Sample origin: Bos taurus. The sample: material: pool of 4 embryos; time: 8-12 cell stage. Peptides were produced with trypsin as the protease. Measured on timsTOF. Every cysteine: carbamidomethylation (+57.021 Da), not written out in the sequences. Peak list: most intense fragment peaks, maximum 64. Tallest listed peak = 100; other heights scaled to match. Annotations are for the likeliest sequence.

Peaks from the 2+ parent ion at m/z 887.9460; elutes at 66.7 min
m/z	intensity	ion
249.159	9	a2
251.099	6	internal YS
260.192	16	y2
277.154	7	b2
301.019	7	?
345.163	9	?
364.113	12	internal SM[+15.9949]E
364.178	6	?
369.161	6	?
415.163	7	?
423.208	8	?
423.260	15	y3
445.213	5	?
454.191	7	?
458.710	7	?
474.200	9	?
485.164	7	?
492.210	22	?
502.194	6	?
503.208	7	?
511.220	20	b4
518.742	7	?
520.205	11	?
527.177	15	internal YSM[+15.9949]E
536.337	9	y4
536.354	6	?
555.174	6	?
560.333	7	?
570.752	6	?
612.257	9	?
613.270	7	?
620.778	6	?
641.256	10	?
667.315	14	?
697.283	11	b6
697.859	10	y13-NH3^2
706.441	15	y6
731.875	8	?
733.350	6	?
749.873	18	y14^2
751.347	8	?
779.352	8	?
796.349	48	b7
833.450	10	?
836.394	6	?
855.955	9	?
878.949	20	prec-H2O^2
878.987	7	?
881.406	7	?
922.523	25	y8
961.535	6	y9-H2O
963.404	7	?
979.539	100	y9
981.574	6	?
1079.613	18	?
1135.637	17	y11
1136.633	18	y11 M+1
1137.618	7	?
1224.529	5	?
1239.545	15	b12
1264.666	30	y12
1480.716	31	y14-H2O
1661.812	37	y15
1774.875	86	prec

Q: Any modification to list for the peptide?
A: Yes. Present: oxidation on M4.

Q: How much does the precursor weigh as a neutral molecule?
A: Mass (neutral) 1773.877 Da, computed as (m/z − 1.00728) × 2.

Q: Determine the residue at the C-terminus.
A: Lysine [K].

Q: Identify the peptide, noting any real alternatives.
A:
1. LYSM[+15.9949]EGVGTDAVIYLK, very strong